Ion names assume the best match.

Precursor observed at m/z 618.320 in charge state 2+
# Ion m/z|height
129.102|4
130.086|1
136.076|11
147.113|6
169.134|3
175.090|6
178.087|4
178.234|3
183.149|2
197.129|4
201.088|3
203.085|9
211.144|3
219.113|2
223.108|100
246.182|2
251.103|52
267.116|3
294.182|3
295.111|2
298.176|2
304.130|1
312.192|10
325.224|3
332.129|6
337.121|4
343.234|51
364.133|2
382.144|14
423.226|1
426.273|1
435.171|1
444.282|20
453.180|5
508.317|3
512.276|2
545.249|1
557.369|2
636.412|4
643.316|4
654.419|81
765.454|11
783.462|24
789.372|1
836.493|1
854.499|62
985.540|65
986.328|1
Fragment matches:
| m/z | ion |
|---|---|
| 129.102 | y1-H2O |
| 130.086 | y1-NH3 |
| 136.076 | imm(Y) |
| 147.113 | y1 |
| 169.134 | internal PV-CO |
| 175.090 | internal MA-CO |
| 183.149 | internal PI-CO |
| 197.129 | internal PV |
| 201.088 | internal AE |
| 203.085 | internal MA |
| 211.144 | internal PI |
| 223.108 | a2 |
| 246.182 | y2 |
| 251.103 | b2 |
| 267.116 | internal YM-CO |
| 294.182 | internal PIT-H2O |
| 295.111 | internal YM |
| 298.176 | internal TPV |
| 312.192 | internal PIT |
| 325.224 | y3-H2O |
| 332.129 | internal MAE |
| 343.234 | y3 |
| 364.133 | b3-H2O |
| 382.144 | b3 |
| 426.273 | y4-H2O |
| 435.171 | b4-H2O |
| 444.282 | y4 |
| 453.180 | b4 |
| 508.317 | internal PITPV |
| 557.369 | y5 |
| 636.412 | y6-H2O |
| 654.419 | y6 |
| 765.454 | y7-H2O |
| 783.462 | y7 |
| 836.493 | y8-H2O |
| 854.499 | y8 |
| 985.540 | y9 |
Top candidate: SYMAEPITPVK
Probability correct: 99%
Alternatives: none
Modified residues: none
Chemical formula: C56H90N12O17S
Share of listed intensity explained: 96%

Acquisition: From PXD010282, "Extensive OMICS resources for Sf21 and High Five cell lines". The study's record names Spodoptera frugiperda and Trichoplusia ni. Sample conditions: strain: High Five; material: cells; extract: tryptic peptides, high pH reversed-phase prefractionated; method: MaxQuant Andromeda peak list, HCD FTMS. The protease here was trypsin. The peak lists were processed by MaxQuant, which moves fragments of known charge to their 1+ m/z.